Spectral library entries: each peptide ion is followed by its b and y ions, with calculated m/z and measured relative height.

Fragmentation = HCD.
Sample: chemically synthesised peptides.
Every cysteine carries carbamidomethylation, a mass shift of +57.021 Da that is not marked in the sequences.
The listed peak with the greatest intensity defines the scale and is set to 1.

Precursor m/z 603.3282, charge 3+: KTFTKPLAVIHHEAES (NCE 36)
[106.050, 1.000] [y1]
[230.150, 0.737] [b2]
[235.092, 0.105] [y2]
[377.218, 0.105] [b3]
[478.266, 0.158] [b4]
[553.285, 0.105] [y10²⁺]
[572.231, 0.369] [y5]
[601.812, 0.105] [y11²⁺]
[606.361, 0.263] [b5]
[618.877, 0.158] [b11²⁺]
[665.859, 0.053] [y12²⁺]
[709.290, 0.263] [y6]
[716.383, 0.053] [y13²⁺]
[751.928, 0.105] [b13²⁺]
[787.446, 0.053] [b14²⁺]
[822.374, 0.211] [y7]
[840.441, 0.158] [y15²⁺]
[851.967, 0.053] [b15²⁺]
[921.442, 0.158] [y8]
[992.480, 0.158] [y9]
[1202.616, 0.211] [y11]

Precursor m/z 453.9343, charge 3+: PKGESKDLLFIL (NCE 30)
[132.102, 1.000] [y1]
[226.155, 0.220] [b2]
[245.186, 0.190] [y2]
[283.176, 0.020] [b3]
[371.690, 0.030] [b7²⁺]
[412.219, 0.070] [b4]
[428.232, 0.140] [b8²⁺]
[484.774, 0.500] [b9²⁺]
[499.251, 0.030] [b5]
[558.308, 0.810] [b10²⁺]
[614.850, 0.070] [b11²⁺]
[627.346, 0.050] [b6]
[742.373, 0.060] [b7]
[855.457, 0.140] [b8]
[968.541, 0.160] [b9]
[1115.609, 0.130] [b10]

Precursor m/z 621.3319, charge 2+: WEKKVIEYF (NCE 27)
[166.086, 0.660] [y1]
[316.129, 0.340] [b2]
[329.150, 1.000] [y2]
[392.739, 0.020] [b6²⁺]
[444.224, 0.050] [b3]
[457.261, 0.130] [b7²⁺]
[458.192, 0.080] [y3]
[463.771, 0.030] [y7²⁺]
[528.292, 0.050] [y8²⁺]
[538.792, 0.720] [b8²⁺]
[571.276, 0.040] [y4]
[572.319, 0.090] [b4]
[670.345, 0.020] [y5]
[671.388, 0.200] [b5]
[784.472, 0.280] [b6]
[798.440, 0.140] [y6]
[913.514, 0.540] [b7]
[926.535, 0.450] [y7]
[1055.577, 0.190] [y8]
[1076.578, 0.210] [b8]

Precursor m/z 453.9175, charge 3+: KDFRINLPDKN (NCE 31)
[133.061, 1.000] [y1]
[237.121, 0.086] [y4²⁺]
[244.129, 0.327] [b2]
[261.156, 0.224] [y2]
[376.183, 0.103] [y3]
[387.716, 0.138] [b6²⁺]
[444.259, 0.224] [b7²⁺]
[473.235, 0.517] [y4]
[485.277, 0.103] [y8²⁺]
[492.785, 0.103] [b8²⁺]
[547.299, 0.052] [b4]
[550.298, 0.638] [b9²⁺]
[558.812, 0.293] [y9²⁺]
[614.346, 0.086] [b10²⁺]
[616.325, 0.448] [y10²⁺]
[774.426, 0.172] [b6]
[887.510, 0.241] [b7]
[1099.589, 0.207] [b9]

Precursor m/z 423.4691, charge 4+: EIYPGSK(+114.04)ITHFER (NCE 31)
[175.119, 0.060] [y1]
[243.134, 0.020] [b2]
[294.648, 0.100] [y4²⁺]
[304.162, 0.040] [y2]
[345.172, 0.060] [y5²⁺]
[377.868, 0.080] [y8³⁺]
[396.876, 0.020] [y9³⁺]
[401.714, 0.040] [y6²⁺]
[429.226, 1.000] [y10³⁺]
[451.230, 0.230] [y3]
[483.581, 0.040] [y11³⁺]
[522.783, 0.060] [y7²⁺]
[566.299, 0.140] [y8²⁺]
[588.289, 0.160] [y4]
[594.810, 0.290] [y9²⁺]
[643.336, 0.190] [y10²⁺]
[689.337, 0.170] [y5]
[802.421, 0.080] [y6]

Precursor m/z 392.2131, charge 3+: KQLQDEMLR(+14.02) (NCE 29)
[189.135, 0.660] [y1]
[217.133, 0.120] [y3²⁺]
[257.161, 0.110] [b2]
[302.219, 1.000] [y2]
[370.245, 0.300] [b3]
[433.259, 0.930] [y3]
[498.303, 0.040] [b4]
[562.302, 0.270] [y4]
[613.330, 0.230] [b5]
[677.329, 0.300] [y5]
[742.373, 0.040] [b6]

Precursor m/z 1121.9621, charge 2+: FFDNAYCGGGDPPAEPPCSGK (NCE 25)
[548.250, 0.030] [y5]
[595.251, 0.070] [b5]
[645.302, 1.000] [y6]
[758.314, 0.080] [b6]
[774.345, 0.080] [y7]
[942.435, 0.030] [y9]
[975.367, 0.020] [b8]
[1032.388, 0.020] [b9]
[1039.488, 0.630] [y10]
[1089.409, 0.020] [b10]
[1204.436, 0.340] [b11]
[1211.536, 0.020] [y12]
[1268.558, 0.030] [y13]
[1325.579, 0.080] [y14]
[1469.579, 0.030] [b14]
[1485.610, 0.120] [y15]
[1598.622, 0.280] [b15]
[1648.673, 0.030] [y16]

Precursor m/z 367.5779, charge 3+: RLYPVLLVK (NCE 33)
[147.113, 0.210] [y1]
[246.181, 0.230] [y2]
[270.192, 0.240] [b2]
[334.739, 0.020] [y6²⁺]
[359.265, 0.140] [y3]
[433.256, 1.000] [b3]
[472.349, 0.170] [y4]
[530.309, 0.020] [b4]
[571.418, 0.040] [y5]
[629.377, 0.090] [b5]
[668.471, 0.020] [y6]
[742.461, 0.010] [b6]

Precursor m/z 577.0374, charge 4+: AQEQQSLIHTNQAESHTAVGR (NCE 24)
[200.103, 0.283] [b2]
[329.146, 0.050] [b3]
[364.196, 0.033] [y7²⁺]
[402.246, 0.017] [y4]
[464.236, 0.017] [y9²⁺]
[469.896, 0.050] [y13³⁺]
[503.294, 0.033] [y5]
[507.590, 0.033] [y14³⁺]
[545.285, 0.033] [y15³⁺]
[568.788, 0.183] [b10²⁺]
[574.296, 0.133] [y16³⁺]
[585.286, 0.033] [y11²⁺]
[616.982, 0.150] [y17³⁺]
[635.810, 0.067] [y12²⁺]
[659.668, 0.183] [y18³⁺]
[702.682, 1.000] [y19³⁺]
[704.340, 0.083] [y13²⁺]
[727.385, 0.017] [y7]
[760.882, 0.050] [y14²⁺]
[860.940, 0.050] [y16²⁺]
[924.969, 0.050] [y17²⁺]

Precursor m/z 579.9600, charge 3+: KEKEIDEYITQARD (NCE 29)
[258.145, 0.020] [b2]
[290.146, 0.020] [y2]
[295.648, 0.080] [y5²⁺]
[352.190, 0.040] [y6²⁺]
[361.183, 0.120] [y3]
[372.200, 0.050] [b6²⁺]
[386.240, 0.010] [b3]
[436.722, 0.040] [b7²⁺]
[489.242, 0.230] [y4]
[515.282, 0.020] [b4]
[518.253, 0.150] [b8²⁺]
[574.795, 0.040] [b9²⁺]
[590.289, 1.000] [y5]
[625.319, 0.010] [b10²⁺]
[628.366, 0.040] [b5]
[703.373, 0.310] [y6]
[743.393, 0.040] [b6]
[805.389, 0.010] [y13²⁺]
[866.437, 0.080] [y7]
[872.436, 0.080] [b7]
[995.479, 0.030] [y8]
[1035.499, 0.170] [b8]
[1148.583, 0.020] [b9]

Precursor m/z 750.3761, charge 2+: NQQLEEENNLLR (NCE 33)
[175.119, 0.300] [y1]
[243.109, 0.720] [b2]
[288.203, 0.200] [y2]
[371.167, 0.560] [b3]
[401.287, 0.080] [y3]
[484.251, 0.120] [b4]
[515.330, 0.090] [y4]
[613.294, 0.020] [b5]
[629.373, 0.260] [y5]
[758.416, 0.320] [y6]
[887.458, 0.580] [y7]
[1016.501, 1.000] [y8]
[1129.585, 0.820] [y9]
[1257.643, 0.490] [y10]

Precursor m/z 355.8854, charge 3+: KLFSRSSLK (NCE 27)
[147.113, 0.210] [y1]
[242.186, 0.010] [b2]
[260.197, 0.030] [y2]
[339.201, 0.040] [y6²⁺]
[403.730, 0.070] [b7²⁺]
[412.735, 0.580] [y7²⁺]
[434.261, 0.020] [y4]
[460.272, 0.070] [b8²⁺]
[469.277, 1.000] [y8²⁺]
[677.394, 0.160] [y6]
[806.452, 0.050] [b7]
[824.462, 0.120] [y7]

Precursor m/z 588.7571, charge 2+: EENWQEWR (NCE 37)
[175.119, 0.540] [y1]
[259.092, 0.170] [b2]
[361.198, 1.000] [y2]
[373.135, 0.060] [b3]
[490.241, 0.580] [y3]
[559.215, 0.020] [b4]
[618.299, 0.810] [y4]
[804.379, 0.400] [y5]
[918.422, 0.380] [y6]
[1047.464, 0.030] [y7]